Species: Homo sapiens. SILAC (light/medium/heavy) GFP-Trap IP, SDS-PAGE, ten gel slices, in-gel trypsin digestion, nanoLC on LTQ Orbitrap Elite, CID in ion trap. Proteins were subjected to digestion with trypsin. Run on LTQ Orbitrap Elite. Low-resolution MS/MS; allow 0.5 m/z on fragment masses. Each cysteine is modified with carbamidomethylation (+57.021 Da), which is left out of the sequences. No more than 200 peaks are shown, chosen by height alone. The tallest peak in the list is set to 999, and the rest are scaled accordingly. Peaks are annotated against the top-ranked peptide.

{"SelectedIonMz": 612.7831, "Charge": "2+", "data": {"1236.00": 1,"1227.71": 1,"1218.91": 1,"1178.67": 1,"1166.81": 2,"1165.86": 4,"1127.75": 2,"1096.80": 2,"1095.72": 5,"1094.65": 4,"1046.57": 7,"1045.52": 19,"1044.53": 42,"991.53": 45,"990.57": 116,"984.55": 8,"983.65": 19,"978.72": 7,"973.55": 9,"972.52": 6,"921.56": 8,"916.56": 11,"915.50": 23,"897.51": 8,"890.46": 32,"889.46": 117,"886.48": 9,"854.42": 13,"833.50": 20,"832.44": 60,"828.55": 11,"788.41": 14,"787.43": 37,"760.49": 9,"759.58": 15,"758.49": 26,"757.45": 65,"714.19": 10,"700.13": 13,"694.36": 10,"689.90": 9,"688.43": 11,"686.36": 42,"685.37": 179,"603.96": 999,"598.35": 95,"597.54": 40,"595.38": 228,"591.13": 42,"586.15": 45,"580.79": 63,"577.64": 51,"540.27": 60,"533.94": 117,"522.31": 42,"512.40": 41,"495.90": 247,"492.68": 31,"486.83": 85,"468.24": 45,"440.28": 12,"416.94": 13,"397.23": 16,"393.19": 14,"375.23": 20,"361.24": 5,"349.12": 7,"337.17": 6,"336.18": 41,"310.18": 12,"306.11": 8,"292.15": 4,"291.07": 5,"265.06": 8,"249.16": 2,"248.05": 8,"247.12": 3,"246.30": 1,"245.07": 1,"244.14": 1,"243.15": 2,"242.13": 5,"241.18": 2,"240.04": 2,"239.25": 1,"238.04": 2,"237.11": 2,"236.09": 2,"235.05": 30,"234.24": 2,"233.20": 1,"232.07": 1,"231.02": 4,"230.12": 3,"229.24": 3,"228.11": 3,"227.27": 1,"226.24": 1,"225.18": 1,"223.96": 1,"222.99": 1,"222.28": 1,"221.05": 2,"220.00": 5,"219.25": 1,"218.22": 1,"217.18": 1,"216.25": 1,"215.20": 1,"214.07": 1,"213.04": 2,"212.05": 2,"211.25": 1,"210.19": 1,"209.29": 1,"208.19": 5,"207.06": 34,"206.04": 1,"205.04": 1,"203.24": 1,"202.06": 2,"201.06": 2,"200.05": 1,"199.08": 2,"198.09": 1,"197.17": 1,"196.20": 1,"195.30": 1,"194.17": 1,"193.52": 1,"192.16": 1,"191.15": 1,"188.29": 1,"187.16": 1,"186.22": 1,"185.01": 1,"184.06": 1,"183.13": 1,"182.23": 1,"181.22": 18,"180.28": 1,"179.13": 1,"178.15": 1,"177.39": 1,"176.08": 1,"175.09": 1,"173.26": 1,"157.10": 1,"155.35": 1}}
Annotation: y5 (598.35), y6 +S (685.37), y7 +F (832.44), y8 +G (889.46), y9 +T (990.57), y9^2+ (495.90), b2 +AY (235.05), b3 +T (336.18), b5 +GF (540.27), b9 (915.50), b10 +E (1044.53), y9-18^2+ (486.83), b4-18 (375.23), b5-18 (522.31), a2 (207.06), precursor-18^2+ (603.96), y7 M+1 (833.50), y8 M+1 (890.46), b9 M+1 (916.56), y9 M+1 (991.53), b10 M+1 (1045.52)
Best candidate: AYTGFSSNSER[Label:13C(6)] (99%)
Modified residues: a heavy SILAC label on R11 | Theoretical neutral mass: 1223.5514 Da | Backbone bonds with an ion: 7 of 10 | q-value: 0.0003 | Source protein: Protein phosphatase 1G (PPM1G, O15355) | Protein positions: 210-220 | Measured neutral mass: 1223.552 Da | Order not fixed by the main ion series: A1-Y2, S7-S9